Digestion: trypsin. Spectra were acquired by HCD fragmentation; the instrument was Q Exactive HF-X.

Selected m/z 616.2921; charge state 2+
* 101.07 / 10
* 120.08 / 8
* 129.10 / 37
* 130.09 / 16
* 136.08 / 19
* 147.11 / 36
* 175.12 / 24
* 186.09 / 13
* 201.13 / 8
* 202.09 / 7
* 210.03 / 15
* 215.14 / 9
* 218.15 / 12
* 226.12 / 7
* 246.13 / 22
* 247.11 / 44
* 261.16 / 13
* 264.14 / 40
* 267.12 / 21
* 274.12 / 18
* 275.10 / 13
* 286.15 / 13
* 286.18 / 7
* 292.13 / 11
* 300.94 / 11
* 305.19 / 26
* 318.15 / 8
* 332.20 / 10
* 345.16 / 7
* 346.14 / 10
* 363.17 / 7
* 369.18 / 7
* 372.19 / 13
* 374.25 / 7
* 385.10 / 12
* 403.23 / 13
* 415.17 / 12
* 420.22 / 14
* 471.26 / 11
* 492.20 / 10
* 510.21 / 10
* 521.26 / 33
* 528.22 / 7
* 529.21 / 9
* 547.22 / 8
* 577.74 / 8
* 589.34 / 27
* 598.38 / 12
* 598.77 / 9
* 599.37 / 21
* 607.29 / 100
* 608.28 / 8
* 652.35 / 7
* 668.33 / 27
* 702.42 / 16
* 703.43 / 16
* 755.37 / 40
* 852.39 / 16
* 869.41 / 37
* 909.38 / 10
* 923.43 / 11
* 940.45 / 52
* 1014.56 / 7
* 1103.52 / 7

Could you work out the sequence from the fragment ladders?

With a charge of 2+, the precursor at m/z 616.2921 amounts to 1230.570 Da as a neutral molecule.

The y-ion series, read from the C-terminus, with a start of 19.018 (water plus a proton):
y1 147.11: +128.09 = K
y2 218.15: +71.04 = A
y3 305.19: +87.04 = S
y4 420.22: +115.03 = D
y5 521.26: +101.04 = T
y6 668.33: +147.07 = F
y7 755.37: +87.04 = S
y8 869.41: +114.04 = N
y9 940.45: +71.04 = A
y10 1103.52: +163.07 = Y
Step from the final y ion to the whole peptide (MH+): 128.06 = Q

With a proton (1.007) as the starting point, the b ladder from the N-terminus reads:
b2 292.13: +291.12 = a gap, perhaps Q + Y
b3 363.17: +71.04 = A

Answer: the peptide is QYANSFTDSAK, with calculated mass 1230.552 Da.

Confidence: confident
Fragment assignments:
| m/z | ion |
|---|---|
| 101.07 | a1 |
| 120.08 | imm F |
| 129.10 | y1-H2O |
| 130.09 | y1-NH3 |
| 136.08 | imm Y |
| 147.11 | y1 |
| 186.09 | AN internal |
| 201.13 | y2-NH3 |
| 202.09 | NS internal |
| 218.15 | y2 |
| 264.14 | a2 |
| 274.12 | b2-H2O |
| 275.10 | b2-NH3 |
| 292.13 | b2 |
| 305.19 | y3 |
| 345.16 | b3-H2O |
| 346.14 | b3-NH3 |
| 363.17 | b3 |
| 369.18 | y7-H2O²⁺ |
| 420.22 | y4 |
| 521.26 | y5 |
| 547.22 | b5-NH3 |
| 607.29 | parent-H2O²⁺ |
| 668.33 | y6 |
| 755.37 | y7 |
| 852.39 | y8-NH3 |
| 869.41 | y8 |
| 909.38 | b8-H2O |
| 923.43 | y9-NH3 |
| 940.45 | y9 |
| 1103.52 | y10 |